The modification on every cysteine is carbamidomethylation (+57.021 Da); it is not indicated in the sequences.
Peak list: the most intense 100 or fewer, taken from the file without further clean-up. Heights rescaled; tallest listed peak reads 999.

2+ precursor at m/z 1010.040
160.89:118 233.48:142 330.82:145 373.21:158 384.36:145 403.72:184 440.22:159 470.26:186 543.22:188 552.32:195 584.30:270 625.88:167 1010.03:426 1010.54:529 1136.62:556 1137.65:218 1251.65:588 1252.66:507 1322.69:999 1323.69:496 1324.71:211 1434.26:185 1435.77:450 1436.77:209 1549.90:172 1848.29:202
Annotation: b5 = 584.30; y10 = 1136.62; y11 = 1251.65; y11 isotope = 1252.66; y12 = 1322.69; y12 isotope = 1323.69; y12 2nd isotope = 1324.71; y13 = 1435.77; y13 isotope = 1436.77
Ranking:
* VQENLLAN[Deamidated]GVDLVTYITR	0.90
Modified residues: deamidation on N8; Formula: C89H147N23O30; Theoretical neutral mass: 2018.0684 Da; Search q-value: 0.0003; Organism: Homo sapiens; Measured neutral mass: 2018.065 Da; Order not shown by the fragments: V1-L5, G9-R18

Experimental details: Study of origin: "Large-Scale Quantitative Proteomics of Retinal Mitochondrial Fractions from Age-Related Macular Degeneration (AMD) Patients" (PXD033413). The sample under study is from Homo sapiens. The sample: material: retinal pigment epithelium, organelle-enriched fraction; clinical group: early AMD (Minnesota Grading System stage 2). Proteins were digested with trypsin. Instrument | Orbitrap Fusion Lumos.